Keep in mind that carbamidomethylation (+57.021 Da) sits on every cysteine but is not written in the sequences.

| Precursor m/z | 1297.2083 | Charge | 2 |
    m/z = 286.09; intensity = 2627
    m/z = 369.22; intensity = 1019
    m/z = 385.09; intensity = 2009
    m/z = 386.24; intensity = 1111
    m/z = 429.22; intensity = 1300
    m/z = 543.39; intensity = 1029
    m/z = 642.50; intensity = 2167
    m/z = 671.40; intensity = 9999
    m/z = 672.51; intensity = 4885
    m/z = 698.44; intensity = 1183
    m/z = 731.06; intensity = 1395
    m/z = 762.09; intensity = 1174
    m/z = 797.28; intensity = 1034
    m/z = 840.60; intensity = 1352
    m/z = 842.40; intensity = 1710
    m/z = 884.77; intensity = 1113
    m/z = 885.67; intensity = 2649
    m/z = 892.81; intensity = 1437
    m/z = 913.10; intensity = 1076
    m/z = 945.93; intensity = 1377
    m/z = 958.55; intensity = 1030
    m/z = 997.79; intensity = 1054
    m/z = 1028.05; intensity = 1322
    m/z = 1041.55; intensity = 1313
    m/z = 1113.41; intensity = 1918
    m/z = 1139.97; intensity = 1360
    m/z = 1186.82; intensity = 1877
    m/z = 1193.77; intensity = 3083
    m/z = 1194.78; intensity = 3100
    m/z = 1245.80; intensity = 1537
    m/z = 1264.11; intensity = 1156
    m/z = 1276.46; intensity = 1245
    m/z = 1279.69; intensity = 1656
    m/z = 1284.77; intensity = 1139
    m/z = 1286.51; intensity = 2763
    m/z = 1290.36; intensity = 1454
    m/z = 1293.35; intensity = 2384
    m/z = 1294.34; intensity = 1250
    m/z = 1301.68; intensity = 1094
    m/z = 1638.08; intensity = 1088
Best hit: DGLVQFPTVMGGVVPVINVPGIEAGK (probable, 90%)
Mods: none
Elemental formula: C118H193N29O34S
Calculated monoisotopic mass: 2592.3985 Da
Mass error: +1.3 ppm
Bond coverage: 7 of 25
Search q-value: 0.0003
Protein's organism: Methylorubrum extorquens
Peaks accounted for:
    m/z = 286.09; intensity = 2627; annotation = b3
    m/z = 369.22; intensity = 1019; annotation = unassigned
    m/z = 385.09; intensity = 2009; annotation = b4
    m/z = 386.24; intensity = 1111; annotation = unassigned
    m/z = 429.22; intensity = 1300; annotation = unassigned
    m/z = 543.39; intensity = 1029; annotation = unassigned
    m/z = 642.50; intensity = 2167; annotation = b6-H2O
    m/z = 671.40; intensity = 9999; annotation = y7
    m/z = 672.51; intensity = 4885; annotation = y7 13C
    m/z = 698.44; intensity = 1183; annotation = unassigned
    m/z = 731.06; intensity = 1395; annotation = unassigned
    m/z = 762.09; intensity = 1174; annotation = unassigned
    m/z = 797.28; intensity = 1034; annotation = unassigned
    m/z = 840.60; intensity = 1352; annotation = b8-H2O
    m/z = 842.40; intensity = 1710; annotation = unassigned
    m/z = 884.77; intensity = 1113; annotation = unassigned
    m/z = 885.67; intensity = 2649; annotation = unassigned
    m/z = 892.81; intensity = 1437; annotation = unassigned
    m/z = 913.10; intensity = 1076; annotation = unassigned
    m/z = 945.93; intensity = 1377; annotation = unassigned
    m/z = 958.55; intensity = 1030; annotation = y20-H2O²⁺
    m/z = 997.79; intensity = 1054; annotation = y10
    m/z = 1028.05; intensity = 1322; annotation = unassigned
    m/z = 1041.55; intensity = 1313; annotation = y21²⁺
    m/z = 1113.41; intensity = 1918; annotation = unassigned
    m/z = 1139.97; intensity = 1360; annotation = unassigned
    m/z = 1186.82; intensity = 1877; annotation = unassigned
    m/z = 1193.77; intensity = 3083; annotation = y12
    m/z = 1194.78; intensity = 3100; annotation = unassigned
    m/z = 1245.80; intensity = 1537; annotation = unassigned
    m/z = 1264.11; intensity = 1156; annotation = unassigned
    m/z = 1276.46; intensity = 1245; annotation = unassigned
    m/z = 1279.69; intensity = 1656; annotation = unassigned
    m/z = 1284.77; intensity = 1139; annotation = unassigned
    m/z = 1286.51; intensity = 2763; annotation = unassigned
    m/z = 1290.36; intensity = 1454; annotation = unassigned
    m/z = 1293.35; intensity = 2384; annotation = unassigned
    m/z = 1294.34; intensity = 1250; annotation = unassigned
    m/z = 1301.68; intensity = 1094; annotation = b13
    m/z = 1638.08; intensity = 1088; annotation = unassigned

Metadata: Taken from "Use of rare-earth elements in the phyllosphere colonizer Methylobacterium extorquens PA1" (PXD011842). Species: Methylorubrum extorquens PA1. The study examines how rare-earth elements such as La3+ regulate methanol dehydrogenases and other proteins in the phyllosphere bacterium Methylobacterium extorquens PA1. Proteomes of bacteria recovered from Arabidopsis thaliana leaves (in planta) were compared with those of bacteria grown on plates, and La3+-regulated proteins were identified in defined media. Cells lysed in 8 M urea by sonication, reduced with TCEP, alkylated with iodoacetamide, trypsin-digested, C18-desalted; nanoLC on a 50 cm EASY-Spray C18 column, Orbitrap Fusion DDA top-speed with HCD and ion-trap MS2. Sample details: strain: PA1; material: bacterial cells. Digestion enzyme: trypsin. Recorded with HCD fragmentation (instrument: Orbitrap Fusion). Fragment m/z values are accurate only to about 0.5.